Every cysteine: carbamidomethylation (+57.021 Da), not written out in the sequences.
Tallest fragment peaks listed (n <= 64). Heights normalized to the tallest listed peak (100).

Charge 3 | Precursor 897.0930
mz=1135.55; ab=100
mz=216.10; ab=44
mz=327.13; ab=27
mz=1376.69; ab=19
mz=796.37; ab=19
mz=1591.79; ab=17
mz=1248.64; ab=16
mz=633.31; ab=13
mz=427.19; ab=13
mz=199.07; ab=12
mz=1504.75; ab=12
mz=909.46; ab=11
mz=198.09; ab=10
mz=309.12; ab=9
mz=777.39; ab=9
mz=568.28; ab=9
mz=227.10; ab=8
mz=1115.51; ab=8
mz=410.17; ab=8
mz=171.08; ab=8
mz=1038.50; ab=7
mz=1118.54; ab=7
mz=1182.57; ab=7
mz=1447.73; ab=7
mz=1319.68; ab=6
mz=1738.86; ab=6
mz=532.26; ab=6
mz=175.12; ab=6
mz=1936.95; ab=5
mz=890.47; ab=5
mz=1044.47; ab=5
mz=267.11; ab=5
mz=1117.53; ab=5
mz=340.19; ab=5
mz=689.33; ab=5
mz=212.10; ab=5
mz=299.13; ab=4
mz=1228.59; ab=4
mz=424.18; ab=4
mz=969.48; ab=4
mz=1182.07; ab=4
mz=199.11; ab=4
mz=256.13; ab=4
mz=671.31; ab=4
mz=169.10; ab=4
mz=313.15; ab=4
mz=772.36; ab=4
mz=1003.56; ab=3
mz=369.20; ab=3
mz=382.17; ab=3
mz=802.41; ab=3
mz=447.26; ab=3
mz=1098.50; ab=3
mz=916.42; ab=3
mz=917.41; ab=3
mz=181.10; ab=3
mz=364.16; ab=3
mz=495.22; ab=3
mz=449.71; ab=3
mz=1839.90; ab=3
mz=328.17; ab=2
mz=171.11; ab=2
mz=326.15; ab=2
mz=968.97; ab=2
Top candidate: [+26.0157]-DGQPASGNPTFSGAGALPELYTYGHR
Posterior probability: 85%
Calculated monoisotopic mass: 2688.2568 Da
Mass error: +0.1 ppm
Cleavages seen: 21 of 25
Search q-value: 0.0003
Protein: Glucose sorbosone dehydrogenase (Fjoh_3307, A5FEP9)
Position in protein: 230-255
Organism: Flavobacterium johnsoniae
Measured neutral mass: 2688.257 Da
Residues the ladder does not order: D1-G2, S6-N8, G24-H25
Fragment assignments: int. PA = 169.10; a2 = 171.08; int. PT-CO = 171.11; y1 = 175.12; int. PT-H2O = 181.10; int. ASG-H2O = 198.09; b2 = 199.07; int. PT = 199.11; int. NP = 212.10; int. ASG = 216.10; int. PE = 227.10; int. PAS = 256.13; a3 = 299.13; b3-H2O = 309.12; int. NPT = 313.15; b3 = 327.13; int. LPE = 340.19; y3 = 369.20; b4 = 424.18; int. PASGN = 427.19; b5 = 495.22; y4 = 532.26; y9++ = 568.28; y5 = 633.31; y6 = 796.37; y7 = 909.46; y18++ = 968.97; y18++ M+1 = 969.48; y8 = 1038.50; y9 = 1135.55; y23++ = 1182.07; y23++ M+1 = 1182.57; y10 = 1248.64; y11 = 1319.68; y12 = 1376.69; y13 = 1447.73; y14 = 1504.75; y15 = 1591.79; y16 = 1738.86; y17 = 1839.90; y18 = 1936.95

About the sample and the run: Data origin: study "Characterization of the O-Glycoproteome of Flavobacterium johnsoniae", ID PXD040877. Source species: Flavobacterium johnsoniae UW101. Experimental condition: strain: UW101; extract: SDS-PAGE gel bands, trypsin digest. Digestion was done with trypsin. Mass spectrometer used: Orbitrap Fusion Lumos.